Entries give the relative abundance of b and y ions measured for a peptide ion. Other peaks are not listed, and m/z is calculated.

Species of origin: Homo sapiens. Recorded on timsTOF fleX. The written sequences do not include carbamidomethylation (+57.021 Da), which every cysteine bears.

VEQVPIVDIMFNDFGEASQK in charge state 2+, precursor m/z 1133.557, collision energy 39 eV
357.177 <92> = b3
362.203 <9> = y3
456.245 <67> = b4
619.305 <68> = y6
666.382 <91> = b6
765.451 <48> = b7
766.373 <83> = y7
880.477 <30> = b8
881.400 <45> = y8
995.443 <62> = y9
1142.511 <28> = y10
1273.552 <65> = y11
1385.713 <100> = b12

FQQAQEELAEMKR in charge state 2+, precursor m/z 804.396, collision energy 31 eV
303.214 <100> = y2
563.297 <62> = y4
747.418 <32> = y6
876.461 <74> = y7
974.458 <61> = b8
1005.503 <35> = y8
1133.562 <64> = y9
1204.599 <51> = y10

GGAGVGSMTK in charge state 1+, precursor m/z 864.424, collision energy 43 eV
466.233 <100> = y4
523.254 <67> = y5
622.323 <66> = y6
679.344 <49> = y7
718.319 <83> = b9
750.381 <41> = y8

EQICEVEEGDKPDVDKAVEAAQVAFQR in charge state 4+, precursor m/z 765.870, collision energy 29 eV
258.108 <62> = b2
261.145 <100> = y4^2
371.193 <54> = b3
374.709 <61> = y6^2
450.246 <46> = y3
521.283 <60> = y4
531.223 <40> = b4
620.352 <73> = y5
748.410 <51> = y6
759.334 <32> = b6
766.415 <15> = y14^2
819.447 <42> = y7
872.455 <72> = y16^2
888.377 <31> = b7
890.484 <7> = y8
1019.527 <7> = y9
1021.473 <57> = b18^2
1087.048 <87> = y20^2
1118.595 <22> = y10
1189.468 <37> = b10
1201.103 <21> = y22^2
1221.060 <34> = b22^2
1432.754 <11> = y13

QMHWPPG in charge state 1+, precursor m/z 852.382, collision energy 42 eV
260.106 <100> = b2
270.145 <66> = y3
397.165 <76> = b3
456.224 <52> = y4
583.245 <63> = b4
593.283 <70> = y5
680.297 <42> = b5

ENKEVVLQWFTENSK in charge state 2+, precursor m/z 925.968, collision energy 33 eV
477.230 <92> = y4
501.230 <78> = b4
578.278 <50> = y5
600.299 <100> = b5
940.510 <66> = b8
1039.484 <100> = y8
1152.568 <76> = y9

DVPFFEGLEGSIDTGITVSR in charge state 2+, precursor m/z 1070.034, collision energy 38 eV
262.151 <56> = y2
459.224 <100> = b4
575.351 <31> = y5
632.373 <86> = y6
733.420 <44> = y7
848.447 <42> = y8
905.440 <49> = b8
961.531 <47> = y9
1034.483 <9> = b9
1105.585 <32> = y11
1178.536 <57> = b11
1234.627 <40> = y12

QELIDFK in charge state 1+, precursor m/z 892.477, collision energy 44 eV
258.108 <72> = b2
371.193 <54> = b3
409.208 <71> = y3
522.292 <70> = y4
599.304 <100> = b5
635.376 <38> = y5

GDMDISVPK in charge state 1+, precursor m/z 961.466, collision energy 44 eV
343.234 <60> = y3
419.123 <32> = b4
430.266 <100> = y4
543.350 <27> = y5
619.239 <71> = b6
718.308 <92> = b7

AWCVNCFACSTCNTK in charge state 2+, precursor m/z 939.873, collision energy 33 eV
418.154 <66> = b3
517.223 <44> = b4
522.234 <55> = y4
623.282 <87> = y5
631.266 <37> = b5
710.314 <33> = y6
791.296 <53> = b6
938.365 <13> = b7
941.382 <100> = y8
1248.481 <27> = y10
1256.465 <44> = b10
1357.512 <24> = b11
1362.524 <35> = y11

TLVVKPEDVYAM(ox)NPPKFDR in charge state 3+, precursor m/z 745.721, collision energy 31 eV
413.276 <56> = b4
437.233 <24> = y7^2
546.269 <70> = y9^2
662.362 <24> = y5
759.415 <7> = y6
847.896 <45> = y14^2
873.458 <46> = y7
911.943 <100> = y15^2
961.477 <56> = y16^2
981.562 <33> = b9
1011.012 <21> = y17^2
1215.662 <29> = b11

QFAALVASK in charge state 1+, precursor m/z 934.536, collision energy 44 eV
404.250 <100> = y4
418.208 <80> = b4
517.334 <81> = y5
531.293 <13> = b5
588.372 <53> = y6
630.361 <49> = b6
659.409 <33> = y7
701.398 <33> = b7
806.477 <60> = y8

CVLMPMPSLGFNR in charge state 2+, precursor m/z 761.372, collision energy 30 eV
260.106 <100> = b2
373.190 <51> = b3
493.252 <44> = y4
504.231 <51> = b4
601.284 <35> = b5
606.336 <73> = y5
732.324 <32> = b6
790.421 <34> = y7
916.409 <14> = b8
921.461 <21> = y8
1018.514 <91> = y9
1029.493 <27> = b9
1149.554 <33> = y10
1262.638 <53> = y11